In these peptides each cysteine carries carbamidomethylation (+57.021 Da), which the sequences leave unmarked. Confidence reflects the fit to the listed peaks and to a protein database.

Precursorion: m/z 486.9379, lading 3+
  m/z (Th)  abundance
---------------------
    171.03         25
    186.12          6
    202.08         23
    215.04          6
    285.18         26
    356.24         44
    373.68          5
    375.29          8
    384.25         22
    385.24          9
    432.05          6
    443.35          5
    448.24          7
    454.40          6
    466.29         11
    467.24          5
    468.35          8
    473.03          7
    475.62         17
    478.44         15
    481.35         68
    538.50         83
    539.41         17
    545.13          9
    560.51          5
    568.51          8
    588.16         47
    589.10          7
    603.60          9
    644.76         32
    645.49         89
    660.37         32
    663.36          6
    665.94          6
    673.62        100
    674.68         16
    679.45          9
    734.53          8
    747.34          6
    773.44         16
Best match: LGNVVLEADKLCK (confidence 99%)
Formula: C63H111N17O20S | Calculated monoisotopic mass: 1457.7912 Da | Error: +0.5 ppm | Intensity explained: 51% | Protein: Energy-dependent translational throttle protein EttA (ettA, U1F9B2) | Residues whose order the peaks leave open: V5-E7, D9-K13
Matched peaks: 663.36 y5+; 734.53 y6+; 538.50 y9++; 588.16 y10++; 644.76 y11++; 673.62 y12++; 171.03 b2+; 285.18 b3+; 384.25 b4+; 466.29 b5-NH3+; 481.35 precursor-H2O+++

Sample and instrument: Material from Cutibacterium granulosum DSM 20700 was analysed. The proteins had been digested by trypsin. Instrument used: Orbitrap Fusion Lumos. Fragmentation used: CID. MS2 resolution: low (0.5 m/z tolerance).